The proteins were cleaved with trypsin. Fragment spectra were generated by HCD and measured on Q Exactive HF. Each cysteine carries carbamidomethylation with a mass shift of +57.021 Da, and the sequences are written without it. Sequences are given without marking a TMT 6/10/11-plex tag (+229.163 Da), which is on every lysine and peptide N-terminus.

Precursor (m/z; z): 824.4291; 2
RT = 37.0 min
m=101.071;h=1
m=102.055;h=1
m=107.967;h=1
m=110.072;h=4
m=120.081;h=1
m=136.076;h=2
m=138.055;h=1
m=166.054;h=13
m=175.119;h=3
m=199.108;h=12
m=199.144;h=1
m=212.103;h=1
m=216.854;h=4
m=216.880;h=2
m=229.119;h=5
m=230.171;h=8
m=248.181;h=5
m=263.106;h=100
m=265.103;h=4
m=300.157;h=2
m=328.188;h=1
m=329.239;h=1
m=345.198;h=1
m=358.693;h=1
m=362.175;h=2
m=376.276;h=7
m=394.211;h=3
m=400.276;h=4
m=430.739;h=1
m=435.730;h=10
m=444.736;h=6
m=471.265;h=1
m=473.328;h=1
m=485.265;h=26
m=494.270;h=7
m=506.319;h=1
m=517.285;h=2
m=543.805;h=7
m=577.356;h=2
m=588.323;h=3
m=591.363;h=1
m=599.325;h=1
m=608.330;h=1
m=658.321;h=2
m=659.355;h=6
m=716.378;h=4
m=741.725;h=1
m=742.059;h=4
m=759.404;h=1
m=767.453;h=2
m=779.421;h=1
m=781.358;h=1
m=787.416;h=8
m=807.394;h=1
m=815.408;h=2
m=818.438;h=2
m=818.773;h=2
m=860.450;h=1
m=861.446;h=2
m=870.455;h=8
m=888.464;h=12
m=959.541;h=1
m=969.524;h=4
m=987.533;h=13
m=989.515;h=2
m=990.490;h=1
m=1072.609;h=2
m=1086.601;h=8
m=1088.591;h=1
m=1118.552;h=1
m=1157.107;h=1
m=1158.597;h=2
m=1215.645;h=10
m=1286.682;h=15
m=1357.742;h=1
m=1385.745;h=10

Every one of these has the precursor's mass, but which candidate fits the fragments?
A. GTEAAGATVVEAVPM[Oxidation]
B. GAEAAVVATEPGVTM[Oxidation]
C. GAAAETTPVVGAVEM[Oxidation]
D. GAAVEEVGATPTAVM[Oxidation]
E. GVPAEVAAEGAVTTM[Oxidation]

Answer: A, GTEAAGATVVEAVPM[Oxidation].

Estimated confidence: very likely
Other possibilities: GTEAAGATVVEAVP[Oxidation]M (long shot)
Fragment assignments (top candidate): 102.055 imm. E; 166.054 y1; 199.108 y2-CH4SO; 199.144 int. VV; 229.119 int. VE; 230.171 tag ion; 263.106 y2; 300.157 int. VEA; 328.188 int. VVE; 362.175 y3; 517.285 b3; 588.323 b4; 659.355 b5; 716.378 b6; 787.416 b7; 861.446 y8; 870.455 b8-H2O; 888.464 b8; 959.541 a9; 969.524 b9-H2O; 987.533 b9; 1086.601 b10; 1215.645 b11; 1286.682 b12; 1385.745 b13